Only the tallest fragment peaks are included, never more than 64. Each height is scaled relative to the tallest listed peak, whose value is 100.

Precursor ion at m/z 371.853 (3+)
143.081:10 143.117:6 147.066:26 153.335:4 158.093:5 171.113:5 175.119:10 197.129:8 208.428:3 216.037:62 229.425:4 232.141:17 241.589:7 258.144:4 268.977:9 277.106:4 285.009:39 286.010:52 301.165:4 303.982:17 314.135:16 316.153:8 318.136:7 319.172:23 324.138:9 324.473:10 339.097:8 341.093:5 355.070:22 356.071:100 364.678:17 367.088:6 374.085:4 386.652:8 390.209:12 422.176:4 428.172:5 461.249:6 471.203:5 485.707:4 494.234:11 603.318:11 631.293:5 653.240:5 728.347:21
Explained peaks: {"y1": 175.119, "y2": 232.141, "y4": 494.234, "y5": 631.293, "y5^2+": 316.153, "y6": 728.347, "y6^2+": 364.678, "b2": 171.113, "y1-NH3": 158.093, "a2": 143.117}
Candidate: VATNPHFDGR, confident
Mods: none | Formula: C48H72N16O15 | Calculated mass: 1112.5363 Da | Bonds covered: 6 of 9 | Order taken from the database: V1-A2, T3-N4, F7-D8

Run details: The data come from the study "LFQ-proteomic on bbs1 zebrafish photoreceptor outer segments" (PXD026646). The sample under study is from Danio rerio. Conditions of this sample: material: photoreceptor outer segments (retina); genotype: wild type sibling; time: adult, 5 months; extract: sucrose gradient enriched outer segments. Digestion was done with trypsin. Acquisition details: instrument Q Exactive HF, fragmentation HCD.